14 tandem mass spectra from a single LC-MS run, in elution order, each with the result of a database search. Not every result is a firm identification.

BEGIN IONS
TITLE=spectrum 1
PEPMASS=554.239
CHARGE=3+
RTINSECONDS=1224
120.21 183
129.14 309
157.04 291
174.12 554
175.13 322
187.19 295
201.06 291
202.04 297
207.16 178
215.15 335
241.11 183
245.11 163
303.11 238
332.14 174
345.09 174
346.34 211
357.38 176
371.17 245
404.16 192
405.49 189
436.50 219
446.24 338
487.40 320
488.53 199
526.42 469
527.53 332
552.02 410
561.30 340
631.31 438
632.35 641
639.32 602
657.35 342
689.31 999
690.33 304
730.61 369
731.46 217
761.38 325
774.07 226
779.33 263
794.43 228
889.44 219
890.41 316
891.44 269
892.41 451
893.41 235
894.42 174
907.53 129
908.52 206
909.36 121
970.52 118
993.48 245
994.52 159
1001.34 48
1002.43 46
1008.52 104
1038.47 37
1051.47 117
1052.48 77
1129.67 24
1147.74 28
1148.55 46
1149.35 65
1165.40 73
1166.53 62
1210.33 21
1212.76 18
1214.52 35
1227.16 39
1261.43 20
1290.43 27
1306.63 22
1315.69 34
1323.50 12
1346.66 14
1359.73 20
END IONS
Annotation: -
Likeliest peptide: none found
Precursor neutral mass: 1659.695 Da

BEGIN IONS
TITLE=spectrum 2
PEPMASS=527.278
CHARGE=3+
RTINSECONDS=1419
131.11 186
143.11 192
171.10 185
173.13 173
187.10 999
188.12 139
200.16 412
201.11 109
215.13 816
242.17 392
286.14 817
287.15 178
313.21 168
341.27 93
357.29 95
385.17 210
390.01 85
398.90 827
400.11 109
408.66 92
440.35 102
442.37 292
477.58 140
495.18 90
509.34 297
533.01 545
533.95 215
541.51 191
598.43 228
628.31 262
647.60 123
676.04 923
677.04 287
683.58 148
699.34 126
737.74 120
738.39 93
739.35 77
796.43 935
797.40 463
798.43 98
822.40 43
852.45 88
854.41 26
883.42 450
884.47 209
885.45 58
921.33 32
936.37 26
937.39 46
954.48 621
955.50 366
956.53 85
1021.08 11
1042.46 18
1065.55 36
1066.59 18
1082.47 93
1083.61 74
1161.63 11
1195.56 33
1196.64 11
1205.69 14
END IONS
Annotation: -
Likeliest peptide: no peptide assigned
Precursor neutral mass: 1578.812 Da

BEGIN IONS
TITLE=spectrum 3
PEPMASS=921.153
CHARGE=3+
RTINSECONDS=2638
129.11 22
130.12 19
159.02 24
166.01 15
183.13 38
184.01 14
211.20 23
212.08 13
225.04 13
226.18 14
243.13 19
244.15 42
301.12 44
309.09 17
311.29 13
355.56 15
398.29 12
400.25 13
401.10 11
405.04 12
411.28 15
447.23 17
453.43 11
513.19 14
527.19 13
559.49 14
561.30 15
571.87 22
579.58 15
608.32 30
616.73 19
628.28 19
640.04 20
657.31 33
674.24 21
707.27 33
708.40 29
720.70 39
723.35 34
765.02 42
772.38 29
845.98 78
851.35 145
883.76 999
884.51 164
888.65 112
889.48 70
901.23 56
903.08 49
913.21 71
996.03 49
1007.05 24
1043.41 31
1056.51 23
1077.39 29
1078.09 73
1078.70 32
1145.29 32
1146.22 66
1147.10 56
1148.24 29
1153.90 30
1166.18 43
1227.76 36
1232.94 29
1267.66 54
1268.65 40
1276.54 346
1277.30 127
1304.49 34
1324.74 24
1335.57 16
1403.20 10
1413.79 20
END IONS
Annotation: y1-H2O (129.11), a2 (183.13), b2 (211.20), y2 (244.15), y3 (301.12), b5 (608.32), y13(2+) (707.27), y14(2+) (765.02), y22(3+) (851.35), y23(3+) (883.76), y18(2+) (996.03), y20(2+) (1146.22), y21(2+) (1227.76), y22(2+) (1276.54), y23(2+) (1324.74), y13 (1413.79)
Likeliest peptide: IPPYHYIHVLDQNSNVSRVEVGPK (99%)
Elemental formula: C125H193N35O36 | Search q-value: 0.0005 | Precursor neutral mass: 2760.437 Da

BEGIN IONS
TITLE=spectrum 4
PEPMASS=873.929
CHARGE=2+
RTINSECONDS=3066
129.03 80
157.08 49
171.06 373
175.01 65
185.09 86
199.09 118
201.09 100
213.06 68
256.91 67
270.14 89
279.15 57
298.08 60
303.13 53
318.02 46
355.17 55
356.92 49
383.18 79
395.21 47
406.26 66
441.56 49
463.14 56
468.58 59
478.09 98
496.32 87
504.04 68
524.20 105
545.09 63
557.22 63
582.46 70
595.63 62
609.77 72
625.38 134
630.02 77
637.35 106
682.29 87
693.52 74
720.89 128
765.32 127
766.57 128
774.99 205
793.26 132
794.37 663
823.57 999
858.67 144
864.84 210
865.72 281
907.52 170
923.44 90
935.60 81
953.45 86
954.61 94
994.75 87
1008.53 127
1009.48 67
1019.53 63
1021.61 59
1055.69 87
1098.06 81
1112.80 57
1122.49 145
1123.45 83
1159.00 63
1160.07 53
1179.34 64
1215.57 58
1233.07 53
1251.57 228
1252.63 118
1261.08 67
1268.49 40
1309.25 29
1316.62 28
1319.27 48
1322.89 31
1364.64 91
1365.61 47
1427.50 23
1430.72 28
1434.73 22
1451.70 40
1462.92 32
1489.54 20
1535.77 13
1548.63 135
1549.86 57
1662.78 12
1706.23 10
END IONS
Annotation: y1-H2O (157.08), a2 (171.06), y1 (175.01), b2 (199.09), b3-NH3 (279.15), y2 (303.13), a4 (355.17), b4 (383.18), b5 (496.32), b6 (625.38), y13(2+) (774.99), y6 (794.37), y14(2+) (823.57), p-H2O(2+) (864.84), p-NH3(2+) (865.72), y7 (907.52), b9-H2O (935.60), b9 (953.45), y8 (1008.53), y8 isotope (1009.48), y9 (1122.49), y9 isotope (1123.45), y10 (1251.57), y10 isotope (1252.63), y11 (1364.64), y11 isotope (1365.61), y12-NH3 (1434.73), y12 (1451.70), y13 (1548.63)
Likeliest peptide: TPPSLENTLPQCYQR (90%)
Precursor neutral mass: 1745.843 Da

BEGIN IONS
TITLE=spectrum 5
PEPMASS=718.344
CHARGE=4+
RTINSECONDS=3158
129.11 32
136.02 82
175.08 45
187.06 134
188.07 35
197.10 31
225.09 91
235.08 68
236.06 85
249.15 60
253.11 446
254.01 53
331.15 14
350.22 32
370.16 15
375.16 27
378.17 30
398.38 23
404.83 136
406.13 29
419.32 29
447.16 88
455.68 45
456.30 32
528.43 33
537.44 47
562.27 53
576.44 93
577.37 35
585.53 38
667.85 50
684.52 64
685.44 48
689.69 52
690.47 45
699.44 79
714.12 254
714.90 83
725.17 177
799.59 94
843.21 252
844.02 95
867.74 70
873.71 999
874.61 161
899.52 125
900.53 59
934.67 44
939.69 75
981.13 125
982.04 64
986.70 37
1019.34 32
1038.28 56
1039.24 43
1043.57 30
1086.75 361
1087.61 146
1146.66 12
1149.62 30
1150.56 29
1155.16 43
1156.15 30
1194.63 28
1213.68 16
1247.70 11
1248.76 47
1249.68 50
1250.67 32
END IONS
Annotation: imm(Y) (136.02), y1 (175.08), a2 or b4(2+) (225.09), b2-H2O (235.08), b2-NH3 (236.06), b2 (253.11), y6(2+) (404.83), b8(2+) (455.68), b9(2+) (537.44), b5 (562.27), y9(2+) (576.44), y11(2+) (684.52), b6 (699.44), p-H2O(4+) (714.12), y18(3+) (725.17), y13(2+) (799.59), y14(2+) (843.21), y22(3+) (873.71), y15(2+) or b23(3+) (899.52), y16(2+) (981.13), y17(2+) (1038.28), y18(2+) (1086.75), y19(2+) (1155.16)
Likeliest peptide: DHPVIHPNYLSTETDVEDFRQCVR (90%)
Precursor neutral mass: 2869.347 Da

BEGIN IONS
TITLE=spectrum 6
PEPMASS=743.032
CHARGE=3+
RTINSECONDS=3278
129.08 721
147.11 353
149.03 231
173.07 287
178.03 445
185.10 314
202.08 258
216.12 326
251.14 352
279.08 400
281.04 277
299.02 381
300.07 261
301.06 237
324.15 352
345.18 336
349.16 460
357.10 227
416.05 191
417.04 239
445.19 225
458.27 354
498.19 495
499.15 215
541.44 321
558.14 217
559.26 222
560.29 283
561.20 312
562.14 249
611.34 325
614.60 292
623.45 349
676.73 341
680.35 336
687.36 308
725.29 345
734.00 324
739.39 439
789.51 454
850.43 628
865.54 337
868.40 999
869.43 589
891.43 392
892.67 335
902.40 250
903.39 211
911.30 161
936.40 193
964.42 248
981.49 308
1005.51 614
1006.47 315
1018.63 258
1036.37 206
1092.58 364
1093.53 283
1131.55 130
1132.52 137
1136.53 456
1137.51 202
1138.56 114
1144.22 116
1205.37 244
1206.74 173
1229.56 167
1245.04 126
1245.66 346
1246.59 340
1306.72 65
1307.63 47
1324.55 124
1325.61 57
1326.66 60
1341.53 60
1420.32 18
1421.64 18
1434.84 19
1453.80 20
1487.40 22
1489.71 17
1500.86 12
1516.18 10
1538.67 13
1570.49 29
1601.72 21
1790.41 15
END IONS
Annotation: y1-H2O (129.08), y1 (147.11), y4 (445.19), b5 (498.19), b5 isotope (499.15), y12(2+) (680.35), b9-H2O (850.43), y16(2+) (865.54), b9 (868.40), b9 isotope (869.43), b18-H2O(2+) (911.30), y10 (1131.55), b13-H2O (1306.72), b13-H2O isotope (1307.63), b13 (1324.55), b13 isotope (1325.61), y12-H2O (1341.53), b14 (1453.80)
Likeliest peptide: GPEVDVDVGDIDIECPEGKLK (90%)
Precursor neutral mass: 2226.074 Da

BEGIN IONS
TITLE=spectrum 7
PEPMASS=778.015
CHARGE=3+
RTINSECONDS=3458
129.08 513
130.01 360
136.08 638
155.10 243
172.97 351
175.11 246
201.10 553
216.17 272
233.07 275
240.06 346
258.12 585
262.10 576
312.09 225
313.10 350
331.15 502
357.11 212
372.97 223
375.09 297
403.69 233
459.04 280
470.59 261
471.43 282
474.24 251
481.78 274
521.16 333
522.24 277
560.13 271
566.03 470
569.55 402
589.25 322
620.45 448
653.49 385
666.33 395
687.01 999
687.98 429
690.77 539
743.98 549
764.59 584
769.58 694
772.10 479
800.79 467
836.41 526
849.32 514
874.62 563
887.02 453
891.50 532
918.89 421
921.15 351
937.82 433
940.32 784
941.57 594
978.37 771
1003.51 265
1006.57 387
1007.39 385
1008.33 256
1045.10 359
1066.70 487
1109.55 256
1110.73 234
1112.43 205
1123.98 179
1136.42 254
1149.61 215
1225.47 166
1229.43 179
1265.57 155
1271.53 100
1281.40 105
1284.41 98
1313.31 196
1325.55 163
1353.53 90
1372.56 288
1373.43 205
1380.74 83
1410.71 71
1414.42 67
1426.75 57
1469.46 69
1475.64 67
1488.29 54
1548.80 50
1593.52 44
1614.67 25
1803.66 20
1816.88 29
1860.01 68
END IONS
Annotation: imm(Y) (136.08), y1 (175.11), b2-H2O (240.06), b2 (258.12), y2 (262.10), y8(2+) (470.59), y4 (474.24), y5-NH3 (560.13), y12(2+) (687.01), y13(2+) (743.98), p-H2O(3+) (772.10), y14(2+) or b14-H2O(2+) (800.79), y16(2+) (937.82), y8 (940.32), b17(2+) (978.37), y12 (1372.56), y12 isotope (1373.43), y13-NH3 (1469.46)
Likeliest peptide: EQISQFLNPGYDPEHCPDSR (90%)
Precursor neutral mass: 2331.023 Da

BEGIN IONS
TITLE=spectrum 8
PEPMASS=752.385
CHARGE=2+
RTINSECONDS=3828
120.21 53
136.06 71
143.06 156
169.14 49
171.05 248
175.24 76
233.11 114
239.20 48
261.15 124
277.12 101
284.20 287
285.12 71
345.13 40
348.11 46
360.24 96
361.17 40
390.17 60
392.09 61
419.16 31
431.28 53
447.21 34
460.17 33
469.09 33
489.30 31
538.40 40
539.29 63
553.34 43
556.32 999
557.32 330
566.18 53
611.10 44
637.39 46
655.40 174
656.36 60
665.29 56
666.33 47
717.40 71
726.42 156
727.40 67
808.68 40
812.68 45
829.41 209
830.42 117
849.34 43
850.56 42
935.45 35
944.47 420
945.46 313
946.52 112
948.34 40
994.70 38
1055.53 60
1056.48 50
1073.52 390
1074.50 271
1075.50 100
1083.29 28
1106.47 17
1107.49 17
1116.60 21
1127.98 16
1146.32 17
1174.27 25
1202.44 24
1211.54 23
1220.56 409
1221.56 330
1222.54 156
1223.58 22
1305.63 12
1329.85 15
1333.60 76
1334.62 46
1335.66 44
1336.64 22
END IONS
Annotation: imm(F) (120.21), a2 (143.06), b2 (171.05), y1 (175.24), b3 (284.20), y3 (360.24), b4 (431.28), y5-H2O (538.40), y5-NH3 (539.29), y5 (556.32), y5 isotope (557.32), y6-H2O (637.39), y6 (655.40), y6 isotope (656.36), y7 (726.42), y7 isotope (727.40), y8 (829.41), y8 isotope (830.42), b8 (849.34), y9 (944.47), y9 isotope (945.46), b9 (948.34), y10-H2O (1055.53), y10 (1073.52), y10 isotope (1074.50), a11 (1116.60), y11 (1220.56), y11 isotope (1221.56), y12 (1333.60), y12 isotope (1334.62)
Likeliest peptide: AVIFEDCAVPVANR (90%)
Precursor neutral mass: 1502.755 Da

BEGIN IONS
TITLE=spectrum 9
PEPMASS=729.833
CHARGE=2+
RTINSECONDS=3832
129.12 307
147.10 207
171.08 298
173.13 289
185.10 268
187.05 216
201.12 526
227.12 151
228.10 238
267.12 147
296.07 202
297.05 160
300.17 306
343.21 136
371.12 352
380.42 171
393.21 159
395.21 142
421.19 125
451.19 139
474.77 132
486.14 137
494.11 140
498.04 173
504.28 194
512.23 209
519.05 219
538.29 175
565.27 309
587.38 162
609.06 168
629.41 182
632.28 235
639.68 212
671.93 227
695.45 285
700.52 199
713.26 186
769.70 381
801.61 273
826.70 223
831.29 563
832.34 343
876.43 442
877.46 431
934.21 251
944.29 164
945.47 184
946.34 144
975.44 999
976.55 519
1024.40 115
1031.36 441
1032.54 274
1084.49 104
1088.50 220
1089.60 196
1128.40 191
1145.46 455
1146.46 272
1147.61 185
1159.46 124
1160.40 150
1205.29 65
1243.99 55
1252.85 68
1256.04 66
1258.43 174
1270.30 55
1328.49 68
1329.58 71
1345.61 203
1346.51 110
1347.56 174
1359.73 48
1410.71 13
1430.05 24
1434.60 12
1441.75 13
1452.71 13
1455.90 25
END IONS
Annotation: y1-H2O (129.12), y1 (147.10), a2 (173.13), b2 (201.12), y3 (393.21), y5 (565.27), y7 (831.29), y7 isotope (832.34), b8-H2O (876.43), y8 (944.29), y9 (1031.36), y9 isotope (1032.54), y10-NH3 (1128.40), y10 (1145.46), y10 isotope (1146.46), y11 (1258.43), y12-NH3 (1328.49), y12-NH3 isotope (1329.58), y12 (1345.61), y12 isotope (1346.51)
Likeliest peptide: ISLNSLCYGDMDK (90%)
Precursor neutral mass: 1457.651 Da

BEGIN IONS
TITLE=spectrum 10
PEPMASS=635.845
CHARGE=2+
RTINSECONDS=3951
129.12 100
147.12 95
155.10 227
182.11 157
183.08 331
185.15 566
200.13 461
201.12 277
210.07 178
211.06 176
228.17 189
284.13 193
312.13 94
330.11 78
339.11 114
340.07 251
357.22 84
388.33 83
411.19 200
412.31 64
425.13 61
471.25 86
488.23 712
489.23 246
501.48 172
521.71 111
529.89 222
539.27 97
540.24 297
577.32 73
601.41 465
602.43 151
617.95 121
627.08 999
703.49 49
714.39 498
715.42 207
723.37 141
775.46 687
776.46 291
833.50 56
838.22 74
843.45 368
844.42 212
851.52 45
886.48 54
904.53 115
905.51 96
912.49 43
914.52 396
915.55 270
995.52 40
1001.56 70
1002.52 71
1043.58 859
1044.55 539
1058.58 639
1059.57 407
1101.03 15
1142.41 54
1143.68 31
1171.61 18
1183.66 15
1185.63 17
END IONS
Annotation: a2 (200.13), b2-H2O (210.07), b2 (228.17), b3-H2O (339.11), b3-NH3 (340.07), b3 (357.22), b4-NH3 (411.19), b4-NH3 isotope (412.31), y4-NH3 (471.25), y4 (488.23), y4 isotope (489.23), b5-H2O (539.27), b5-NH3 (540.24), y5 (601.41), y5 isotope (602.43), p-H2O(2+) (627.08), y6 (714.39), y6 isotope (715.42), y7 (843.45), y7 isotope (844.42), y8 (914.52), y8 isotope (915.55), y9 (1043.58), y9 isotope (1044.55)
Likeliest peptide: QVEAELLPCLR (90%)
Precursor neutral mass: 1269.675 Da

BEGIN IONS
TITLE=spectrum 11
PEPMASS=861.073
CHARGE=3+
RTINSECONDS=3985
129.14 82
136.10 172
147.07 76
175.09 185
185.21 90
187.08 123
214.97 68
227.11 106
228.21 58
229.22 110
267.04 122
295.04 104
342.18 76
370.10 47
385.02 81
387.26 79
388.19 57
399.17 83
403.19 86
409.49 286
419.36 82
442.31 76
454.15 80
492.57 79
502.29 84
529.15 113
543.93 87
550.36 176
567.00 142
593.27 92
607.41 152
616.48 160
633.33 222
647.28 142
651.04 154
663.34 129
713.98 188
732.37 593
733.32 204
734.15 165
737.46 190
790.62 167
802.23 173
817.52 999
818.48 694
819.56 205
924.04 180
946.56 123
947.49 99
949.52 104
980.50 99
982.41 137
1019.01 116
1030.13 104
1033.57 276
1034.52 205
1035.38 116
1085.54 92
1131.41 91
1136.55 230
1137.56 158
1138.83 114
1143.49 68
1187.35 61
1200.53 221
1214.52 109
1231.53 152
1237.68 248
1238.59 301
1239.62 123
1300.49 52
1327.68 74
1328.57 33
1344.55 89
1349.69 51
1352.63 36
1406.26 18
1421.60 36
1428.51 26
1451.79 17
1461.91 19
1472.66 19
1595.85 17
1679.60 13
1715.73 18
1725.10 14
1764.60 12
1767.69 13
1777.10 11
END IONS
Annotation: imm(Y) (136.10), y1 (175.09), y3 (387.26), y7(2+) (409.49), b4 (502.29), y4 (550.36), b11-H2O(2+) (607.41), b11(2+) (616.48), b5 (633.33), y5 (663.34), b6 (732.37), b6 isotope (733.32), y7 (817.52), y8 (946.56), y9 (1033.57), y9 isotope (1034.52), y10 (1136.55), y10 isotope (1137.56), y21-H2O(2+) (1143.49), b11-NH3 (1214.52), b11 (1231.53), y11 (1237.68), b12-NH3 (1327.68), b12-NH3 isotope (1328.57), b12 (1344.55), y13 (1451.79)
Likeliest peptide: YNSHMVPEDGTLTCSEPGIYVLR (90%)
Precursor neutral mass: 2580.197 Da

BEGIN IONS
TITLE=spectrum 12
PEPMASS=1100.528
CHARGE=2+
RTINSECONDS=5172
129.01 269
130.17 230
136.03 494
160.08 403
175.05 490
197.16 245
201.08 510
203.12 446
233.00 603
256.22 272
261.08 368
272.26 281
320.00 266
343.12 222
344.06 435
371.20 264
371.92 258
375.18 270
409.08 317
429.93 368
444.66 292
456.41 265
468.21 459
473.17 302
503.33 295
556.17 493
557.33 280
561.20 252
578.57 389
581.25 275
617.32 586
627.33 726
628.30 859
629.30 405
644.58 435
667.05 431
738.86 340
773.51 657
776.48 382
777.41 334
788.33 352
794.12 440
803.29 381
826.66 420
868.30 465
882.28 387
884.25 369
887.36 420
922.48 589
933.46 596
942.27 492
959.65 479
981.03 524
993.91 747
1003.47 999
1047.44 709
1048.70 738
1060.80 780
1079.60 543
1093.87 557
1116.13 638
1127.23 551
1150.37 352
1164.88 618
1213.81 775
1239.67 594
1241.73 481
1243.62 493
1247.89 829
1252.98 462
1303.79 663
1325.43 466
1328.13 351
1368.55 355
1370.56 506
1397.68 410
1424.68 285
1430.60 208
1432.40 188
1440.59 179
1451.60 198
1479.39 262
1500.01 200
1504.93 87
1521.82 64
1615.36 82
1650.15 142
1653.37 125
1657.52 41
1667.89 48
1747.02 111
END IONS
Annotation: imm(Y) (136.03), y2 (272.26), b3 (371.20), y5-NH3 (456.41), y9 (993.91), b9 (1060.80), y11 (1303.79)
Likeliest peptide: KNQDSINPYM[Oxidation]YLPFGSGPR (90%)
Elemental formula: C98H146N26O30S | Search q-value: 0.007 | Precursor neutral mass: 2199.041 Da

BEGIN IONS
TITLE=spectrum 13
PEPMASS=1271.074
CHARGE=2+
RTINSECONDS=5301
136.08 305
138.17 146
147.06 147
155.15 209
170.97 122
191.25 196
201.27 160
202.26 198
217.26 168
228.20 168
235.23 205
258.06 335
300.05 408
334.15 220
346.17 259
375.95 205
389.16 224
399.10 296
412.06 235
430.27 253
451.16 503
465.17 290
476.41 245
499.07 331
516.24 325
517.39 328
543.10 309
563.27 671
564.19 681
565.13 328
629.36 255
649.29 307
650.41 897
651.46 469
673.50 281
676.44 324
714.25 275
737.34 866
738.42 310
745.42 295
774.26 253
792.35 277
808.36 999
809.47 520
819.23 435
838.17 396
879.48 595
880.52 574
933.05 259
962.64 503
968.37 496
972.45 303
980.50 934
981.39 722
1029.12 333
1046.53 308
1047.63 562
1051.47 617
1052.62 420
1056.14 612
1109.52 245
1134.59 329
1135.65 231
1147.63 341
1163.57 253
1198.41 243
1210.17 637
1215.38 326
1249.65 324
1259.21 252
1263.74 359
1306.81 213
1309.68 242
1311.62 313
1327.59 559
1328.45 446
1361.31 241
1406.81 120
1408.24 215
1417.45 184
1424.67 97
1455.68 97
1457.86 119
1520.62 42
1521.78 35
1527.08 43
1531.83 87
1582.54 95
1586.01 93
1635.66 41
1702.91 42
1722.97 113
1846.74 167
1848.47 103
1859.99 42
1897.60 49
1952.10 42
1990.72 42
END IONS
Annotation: -
Likeliest peptide: unidentified
Precursor neutral mass: 2540.133 Da

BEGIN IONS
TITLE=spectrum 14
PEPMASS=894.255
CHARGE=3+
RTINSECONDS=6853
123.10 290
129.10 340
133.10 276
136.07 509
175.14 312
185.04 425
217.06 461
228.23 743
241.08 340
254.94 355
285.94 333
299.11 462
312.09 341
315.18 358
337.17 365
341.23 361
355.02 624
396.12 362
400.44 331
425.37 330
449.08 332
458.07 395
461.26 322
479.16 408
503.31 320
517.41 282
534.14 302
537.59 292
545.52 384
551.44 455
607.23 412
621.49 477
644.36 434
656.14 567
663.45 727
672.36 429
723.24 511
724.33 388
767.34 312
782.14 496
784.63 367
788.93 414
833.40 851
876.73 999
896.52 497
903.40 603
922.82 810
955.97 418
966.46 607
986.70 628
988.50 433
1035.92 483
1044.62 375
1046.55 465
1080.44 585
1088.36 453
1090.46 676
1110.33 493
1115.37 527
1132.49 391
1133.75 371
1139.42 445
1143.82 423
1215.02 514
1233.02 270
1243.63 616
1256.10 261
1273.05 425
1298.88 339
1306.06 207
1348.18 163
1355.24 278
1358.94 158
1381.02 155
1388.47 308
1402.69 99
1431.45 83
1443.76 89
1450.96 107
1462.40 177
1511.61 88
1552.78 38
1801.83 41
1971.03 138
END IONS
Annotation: -
Likeliest peptide: no confident match
Precursor neutral mass: 2679.743 Da

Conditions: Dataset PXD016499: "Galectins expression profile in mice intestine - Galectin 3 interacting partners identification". The sample analysed here came from Mus musculus. Jejunum enterocyte lysates (Triton X-100/NP40); lactose-agarose pull-down with on-bead trypsin/LysC digestion, or Gal3-His Ni-NTA pull-down, SDS-PAGE band, in-gel digestion, StageTip desalting; nanoLC-MS/MS on Q Exactive HF-X or Orbitrap Fusion. Recorded for this sample: strain: C57BL/6; material: jejunum enterocytes. Proteins were digested with trypsin. Which fragmentation method? HCD. Fragment masses are of low resolution, good to about 0.5 m/z.